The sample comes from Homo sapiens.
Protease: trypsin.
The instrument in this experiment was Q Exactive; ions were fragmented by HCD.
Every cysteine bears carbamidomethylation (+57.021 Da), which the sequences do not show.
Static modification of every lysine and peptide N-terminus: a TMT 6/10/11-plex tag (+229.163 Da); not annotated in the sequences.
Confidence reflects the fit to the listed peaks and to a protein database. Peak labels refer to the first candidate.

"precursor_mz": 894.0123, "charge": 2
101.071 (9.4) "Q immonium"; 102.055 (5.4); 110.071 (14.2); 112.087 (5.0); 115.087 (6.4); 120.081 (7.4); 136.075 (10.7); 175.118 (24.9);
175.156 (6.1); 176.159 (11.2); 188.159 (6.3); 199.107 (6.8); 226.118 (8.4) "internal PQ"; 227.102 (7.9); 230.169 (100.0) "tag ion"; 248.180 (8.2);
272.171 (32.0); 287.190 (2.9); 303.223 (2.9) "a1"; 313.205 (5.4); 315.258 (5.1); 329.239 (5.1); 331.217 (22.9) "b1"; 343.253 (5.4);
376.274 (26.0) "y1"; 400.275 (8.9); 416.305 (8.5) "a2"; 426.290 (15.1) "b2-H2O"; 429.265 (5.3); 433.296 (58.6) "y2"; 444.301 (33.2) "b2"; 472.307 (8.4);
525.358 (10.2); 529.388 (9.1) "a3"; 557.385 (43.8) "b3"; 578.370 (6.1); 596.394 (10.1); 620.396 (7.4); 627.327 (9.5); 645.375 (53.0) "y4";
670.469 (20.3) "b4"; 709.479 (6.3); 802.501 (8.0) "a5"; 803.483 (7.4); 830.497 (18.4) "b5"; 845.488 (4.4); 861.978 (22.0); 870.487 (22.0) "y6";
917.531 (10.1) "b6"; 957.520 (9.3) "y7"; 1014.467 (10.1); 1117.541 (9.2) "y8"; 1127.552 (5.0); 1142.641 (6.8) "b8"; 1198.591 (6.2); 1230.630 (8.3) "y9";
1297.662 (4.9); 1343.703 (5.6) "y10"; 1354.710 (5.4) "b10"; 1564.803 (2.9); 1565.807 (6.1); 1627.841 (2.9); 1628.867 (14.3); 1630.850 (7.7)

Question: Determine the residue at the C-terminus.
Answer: Lysine, i.e. K.

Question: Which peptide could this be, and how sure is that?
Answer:
1) TLLLCSPQPDGK - 0.99

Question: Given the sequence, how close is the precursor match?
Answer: The error is +2.0 ppm relative to the theoretical m/z of 894.0105.